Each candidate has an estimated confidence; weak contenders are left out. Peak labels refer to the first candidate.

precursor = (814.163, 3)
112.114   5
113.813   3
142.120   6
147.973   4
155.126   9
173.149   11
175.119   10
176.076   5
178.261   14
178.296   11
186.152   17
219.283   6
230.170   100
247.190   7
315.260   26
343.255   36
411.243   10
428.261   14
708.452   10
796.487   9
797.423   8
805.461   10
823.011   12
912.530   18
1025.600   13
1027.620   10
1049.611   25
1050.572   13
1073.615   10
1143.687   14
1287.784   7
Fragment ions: y1 at 175.119, cleaved tag at 230.170, a1 at 315.260, b1 at 343.255, y4-NH3 at 411.243, y4 at 428.261, b5 at 796.487, y14²⁺ at 823.011, y10 at 912.530, y11 at 1025.600, y18²⁺ at 1049.611
Candidate peptides:
* [+229.1629]-LPLQDVYK[+229.1629]IGGIGTVPVGR, strong
Modified residues: a TMT 6/10/11-plex tag on the N-terminus and a TMT 6/10/11-plex tag on K8
Calculated mass: 2439.4619 Da
Bond coverage: 6 of 18
Residues the ladder does not order: P2-D5, V6-K8, G10-V15, P16-G18

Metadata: The study's record names Homo sapiens and Rattus norvegicus. The protein sample was treated with Arg-C for digestion. Measured on Orbitrap Fusion Lumos (HCD).